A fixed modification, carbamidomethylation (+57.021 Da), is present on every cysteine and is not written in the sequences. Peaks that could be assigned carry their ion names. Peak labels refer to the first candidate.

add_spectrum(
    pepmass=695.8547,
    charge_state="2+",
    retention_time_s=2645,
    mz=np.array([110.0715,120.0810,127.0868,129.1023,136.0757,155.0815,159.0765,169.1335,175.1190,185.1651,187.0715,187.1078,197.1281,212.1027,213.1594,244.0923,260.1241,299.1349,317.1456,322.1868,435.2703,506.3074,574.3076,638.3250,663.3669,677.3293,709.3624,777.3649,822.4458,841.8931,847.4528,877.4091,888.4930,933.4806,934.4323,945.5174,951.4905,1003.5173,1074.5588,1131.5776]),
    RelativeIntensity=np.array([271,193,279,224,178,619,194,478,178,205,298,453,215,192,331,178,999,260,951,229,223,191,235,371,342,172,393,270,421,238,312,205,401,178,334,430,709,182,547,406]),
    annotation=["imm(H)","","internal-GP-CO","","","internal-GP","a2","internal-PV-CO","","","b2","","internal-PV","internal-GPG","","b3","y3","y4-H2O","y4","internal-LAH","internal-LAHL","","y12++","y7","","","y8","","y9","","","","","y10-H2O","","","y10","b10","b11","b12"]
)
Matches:
  GEGPVELAHLAGPGS [0.99]
Chemical formula: C60H95N17O21
Theoretical neutral mass: 1389.6888 Da
Bond coverage: 9 of 14
Source protein: U5 small nuclear ribonucleoprotein TSSC4 (TSSC4, Q9Y5U2)
Protein's organism: Homo sapiens

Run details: The sample originates from Homo sapiens. Spectra were acquired by HCD fragmentation.